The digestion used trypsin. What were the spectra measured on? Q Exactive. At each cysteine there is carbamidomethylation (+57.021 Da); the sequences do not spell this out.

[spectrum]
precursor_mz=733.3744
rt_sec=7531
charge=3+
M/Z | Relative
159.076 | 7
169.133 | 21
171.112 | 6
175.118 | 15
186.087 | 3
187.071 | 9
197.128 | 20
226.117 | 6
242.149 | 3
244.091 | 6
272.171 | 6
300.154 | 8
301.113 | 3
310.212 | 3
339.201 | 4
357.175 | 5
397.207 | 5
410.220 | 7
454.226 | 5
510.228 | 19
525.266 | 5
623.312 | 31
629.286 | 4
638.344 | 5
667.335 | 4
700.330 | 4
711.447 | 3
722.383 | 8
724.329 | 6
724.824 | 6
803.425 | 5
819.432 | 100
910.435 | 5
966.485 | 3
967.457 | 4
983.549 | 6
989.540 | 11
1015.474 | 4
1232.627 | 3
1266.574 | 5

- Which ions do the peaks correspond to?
  175.118 is y1 +R, 510.228 is y4 +GYD, 623.312 is y5 +I, 722.383 is y6 +V, 819.432 is y7 +P, 410.220 is y7 2+, 989.540 is y9 +GI, 1232.627 is y11 +NE, 187.071 is b2 +DA, 300.154 is b3 +I, 357.175 is b4 +G, 454.226 is b5 +P, 525.266 is b6 +A, 638.344 is b7 +I, 966.485 is b11, 159.076 is a2, 169.133 is int. PV-CO, 171.112 is int. IG, 186.087 is int. AN, 197.128 is int. PV, 226.117 is int. GPA, 242.149 is int. AIG, 244.091 is int. NE, 301.113 is int. NEG, 310.212 is int. IPV, 339.201 is int. AIGP, 397.207 is int. PAID

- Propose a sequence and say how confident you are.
  DAIGPAIDAAANEGIPVIGYDR, 99%